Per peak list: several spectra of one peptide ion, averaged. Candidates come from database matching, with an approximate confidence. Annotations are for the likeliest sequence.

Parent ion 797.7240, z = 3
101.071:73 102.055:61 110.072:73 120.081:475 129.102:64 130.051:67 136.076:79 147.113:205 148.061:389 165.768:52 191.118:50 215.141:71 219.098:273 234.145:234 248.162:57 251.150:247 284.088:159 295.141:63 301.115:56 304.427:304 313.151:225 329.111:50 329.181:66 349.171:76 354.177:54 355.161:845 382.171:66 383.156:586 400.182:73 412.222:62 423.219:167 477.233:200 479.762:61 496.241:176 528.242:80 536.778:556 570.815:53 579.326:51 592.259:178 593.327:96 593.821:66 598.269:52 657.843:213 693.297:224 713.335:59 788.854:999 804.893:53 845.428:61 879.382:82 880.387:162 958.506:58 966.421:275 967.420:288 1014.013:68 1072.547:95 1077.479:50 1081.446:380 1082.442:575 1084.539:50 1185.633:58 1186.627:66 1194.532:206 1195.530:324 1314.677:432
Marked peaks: 148.061 -> y(1) +E | 219.098 -> y(2) +A | 1077.479 -> y(10) | 251.150 -> b(2) +LH | 845.428 -> b(8) | 423.219 -> b(8)^2 | 958.506 -> b(9) +L | 479.762 -> b(9)^2 | 1072.547 -> b(10) +N | 536.778 -> b(10)^2 | 1185.633 -> b(11) +L | 593.327 -> b(11)^2 | 1314.677 -> b(12) +E | 657.843 -> b(12)^2 | 130.051 -> y(1)-H2O | 804.893 -> b(15)-H2O^2 | 295.141 -> internal-PSQ-H2O | 301.115 -> internal-GNE | 313.151 -> internal-PSQ | 400.182 -> internal-VGNE | 412.222 -> internal-PSQV | 101.071 -> immonium Q | 102.055 -> immonium E | 110.072 -> immonium H | 120.081 -> immonium F | 593.821 -> b(11)^2 13C | 1186.627 -> b(11) 13C
Best hit: LHGAHTVELNLEPSQVGNEFAE (confidence 90%)
Mods: none
Chemical formula: C104H159N29O36
Monoisotopic mass: 2390.1503 Da
Share of listed intensity explained: 36%
Bond coverage: 8 of 21
Protein match: NAD-dependent protein deacylase (cobB, P75960)
Position in protein: 231-252

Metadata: Sample from Escherichia coli. The peptide ions were fragmented by HCD.